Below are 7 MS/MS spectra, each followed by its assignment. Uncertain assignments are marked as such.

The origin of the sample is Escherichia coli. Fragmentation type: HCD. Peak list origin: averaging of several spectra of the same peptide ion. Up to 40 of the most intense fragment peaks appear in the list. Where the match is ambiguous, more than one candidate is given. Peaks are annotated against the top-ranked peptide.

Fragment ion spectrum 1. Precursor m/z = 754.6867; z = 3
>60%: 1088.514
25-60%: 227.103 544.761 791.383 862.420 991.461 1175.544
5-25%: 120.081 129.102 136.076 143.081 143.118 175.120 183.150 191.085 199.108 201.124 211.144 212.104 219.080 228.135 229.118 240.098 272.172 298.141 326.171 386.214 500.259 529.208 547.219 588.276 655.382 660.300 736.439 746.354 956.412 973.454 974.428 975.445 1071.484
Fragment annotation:
175.120  y_1 +R
272.172  y_2 +P
386.214  y_3 +N
500.259  y_4 +N
791.383  y_6 +YQ
862.420  y_7 +A
991.461  y_8 +E
1088.514  y_9 +P
544.761  y_9 2+
1175.544  y_10 +S
588.276  y_10 2+
219.080  b_2 +SM
547.219  b_5 +EQA
660.300  b_6 +I
974.428  b_10
973.454  y_8-H2O
1071.484  y_9-NH3
529.208  b_5-H2O
956.412  b_10-H2O
191.085  a_2
199.108  internal-PE-CO
201.124  internal-LS
212.104  internal-NP
227.103  internal-PE
298.141  internal-PEA
136.076  imm. Y
975.445  b_10 M+1
Suggested sequence: SMEQAIADAGLSPEAYQNNPR, probability 99%
Calculated monoisotopic mass: 2261.0383 Da
Cleavages seen: 13 of 20
Organism: Escherichia coli

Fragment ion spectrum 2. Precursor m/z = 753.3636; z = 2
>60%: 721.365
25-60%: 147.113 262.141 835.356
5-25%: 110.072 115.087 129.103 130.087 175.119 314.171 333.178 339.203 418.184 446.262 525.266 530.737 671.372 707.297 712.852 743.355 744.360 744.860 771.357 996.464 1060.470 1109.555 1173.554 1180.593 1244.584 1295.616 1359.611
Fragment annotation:
147.113  y_1 +K
262.141  y_2 +D
333.178  y_3 +A
446.262  y_4 +L
671.372  y_6 +PQ
707.297  b_6
835.356  b_7 +Q
418.184  b_7 2+
1060.470  b_9 +PQ
530.737  b_9 2+
1173.554  b_10 +L
1244.584  b_11 +A
1359.611  b_12 +D
129.103  y_1-H2O
130.087  y_1-NH3
771.357  b_7-CH4SO
996.464  b_9-CH4SO
1109.555  b_10-CH4SO
1180.593  b_11-CH4SO
1295.616  b_12-CH4SO
721.365  p-CH4SO 2+
744.360  p-H2O 2+
339.203  internal-PQL
525.266  internal-PQLAD
744.860  p-H2O 2+ M+1
Suggested sequence: RTGNM[+15.9949]MQPQLADK, probability 65%; alternatively RTGNMM[+15.9949]QPQLADK, probability 35%
Same sequence; the site is what is uncertain.
Organism: Escherichia coli

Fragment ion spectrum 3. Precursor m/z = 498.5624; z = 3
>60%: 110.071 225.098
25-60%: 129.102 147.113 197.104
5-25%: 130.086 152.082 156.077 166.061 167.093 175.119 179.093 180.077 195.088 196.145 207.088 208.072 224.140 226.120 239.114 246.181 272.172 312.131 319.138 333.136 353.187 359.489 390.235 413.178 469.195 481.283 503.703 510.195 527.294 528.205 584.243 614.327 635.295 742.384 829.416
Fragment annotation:
147.113  y_1 +K
246.181  y_2 +V
390.235  y_4 +GS
527.294  y_5 +H
614.327  y_6 +S
742.384  y_8 +GA
829.416  y_9 +S
635.295  y_13 2+
225.098  b_2 +SH
312.131  b_3 +S
413.178  b_4 +T
528.205  b_5 +D
333.136  b_6 2+ +H
129.102  y_1-H2O
130.086  y_1-NH3
510.195  b_5-H2O
197.104  a_2
167.093  internal-HG-CO
195.088  internal-HG
110.071  imm. H
Suggested sequence: SHSTDHSGASHGSVK, probability 99%
Calculated monoisotopic mass: 1492.6655 Da
Cleavages seen: 11 of 14
Organism: Escherichia coli

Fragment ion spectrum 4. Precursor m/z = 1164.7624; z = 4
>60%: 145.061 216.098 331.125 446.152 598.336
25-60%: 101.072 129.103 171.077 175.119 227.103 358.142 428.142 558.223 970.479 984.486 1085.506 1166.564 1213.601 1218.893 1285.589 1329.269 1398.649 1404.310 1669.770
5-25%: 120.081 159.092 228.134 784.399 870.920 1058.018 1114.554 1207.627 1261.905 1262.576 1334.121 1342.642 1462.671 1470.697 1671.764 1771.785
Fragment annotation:
175.119  y_1 +R
598.336  y_4 +YLF
784.399  y_6 +AD
970.479  y_7 +W
1085.506  y_8 +D
1213.601  y_9 +K
1342.642  y_10 +E
1470.697  y_11 +Q
870.920  y_14 2+ +AAQ
984.486  y_16 2+ +VQ
1058.018  y_17 2+ +F
1114.554  y_18 2+ +L
1404.310  y_34 3+
145.061  b_2 +SG
216.098  b_3 +A
331.125  b_4 +D
446.152  b_5 +D
428.142  b_5-H2O
227.103  internal-PE
228.134  internal-VQ
358.142  internal-PEM
558.223  internal-PEMAE
101.072  imm. Q
120.081  imm. F
159.092  imm. W
Suggested sequence: SGADDPEMAEIAEEC[+57.0215]KQEC[+57.0215]YDLFVQAAQQEKDWADYLFR, probability 90%
Calculated monoisotopic mass: 4655.0203 Da
Cleavages seen: 16 of 38
Organism: Escherichia coli

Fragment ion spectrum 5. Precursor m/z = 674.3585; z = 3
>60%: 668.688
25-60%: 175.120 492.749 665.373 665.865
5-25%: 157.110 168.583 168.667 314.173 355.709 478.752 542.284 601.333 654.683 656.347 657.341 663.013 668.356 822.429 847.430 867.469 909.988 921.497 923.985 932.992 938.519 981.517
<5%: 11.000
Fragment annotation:
175.120  y_1 +R
355.709  y_5 2+
938.519  y_7 +VE
867.469  y_15 2+
932.992  y_16 2+ +M
847.430  b_8
492.749  b_9 2+ +H
542.284  b_10 2+ +V
923.985  b_16 2+
157.110  y_1-H2O
822.429  y_6-NH3
921.497  y_7-NH3
668.356  p-H2O 3+
668.688  p-NH3 3+
Suggested sequence: RMFAAVGNHVVELHRER, probability 90%
Calculated monoisotopic mass: 2020.0537 Da
Cleavages seen: 7 of 16
Organism: Escherichia coli

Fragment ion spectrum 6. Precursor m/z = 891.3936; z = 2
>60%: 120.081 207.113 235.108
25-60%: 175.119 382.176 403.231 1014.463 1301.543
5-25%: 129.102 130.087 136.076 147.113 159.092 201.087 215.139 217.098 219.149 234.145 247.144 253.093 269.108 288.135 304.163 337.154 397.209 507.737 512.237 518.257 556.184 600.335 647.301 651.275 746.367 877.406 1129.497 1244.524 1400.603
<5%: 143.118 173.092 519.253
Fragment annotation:
175.119  y_1 +R
304.163  y_2 +E
403.231  y_3 +V
518.257  y_4 +D
647.301  y_5 +E
746.367  y_6 +V
877.406  y_7 +M
1014.463  y_8 +H
507.737  y_8 2+
1129.497  y_9 +D
1244.524  y_10 +N[+0.9840]
1301.543  y_11 +G
651.275  y_11 2+
1400.603  y_12 +V
235.108  b_2 +SF
382.176  b_3 +F
217.098  b_2-H2O
207.113  a_2
219.149  internal-FV-CO
247.144  internal-FV
253.093  internal-DH
269.108  internal-HM
120.081  imm. F
519.253  y_4 M+1
Suggested sequence: SFFVGN[+0.9840]DHMVEDVER, probability 99%
Calculated monoisotopic mass: 1780.7726 Da
Cleavages seen: 13 of 14
Organism: Escherichia coli

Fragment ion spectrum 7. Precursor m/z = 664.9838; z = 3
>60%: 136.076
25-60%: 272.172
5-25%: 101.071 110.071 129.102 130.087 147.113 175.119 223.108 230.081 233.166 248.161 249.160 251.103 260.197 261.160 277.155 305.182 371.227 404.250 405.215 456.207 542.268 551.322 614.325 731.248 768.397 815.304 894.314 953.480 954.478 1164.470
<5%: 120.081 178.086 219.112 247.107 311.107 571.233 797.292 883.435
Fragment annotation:
175.119  y_1 +R
272.172  y_2 +P
614.325  y_5 +QVD
542.268  b_4
101.071  imm. Q
Suggested sequence: REQQPANAEPEEQVDPR, probability 90%
Calculated monoisotopic mass: 1991.9297 Da
Cleavages seen: 4 of 16
Organism: Escherichia coli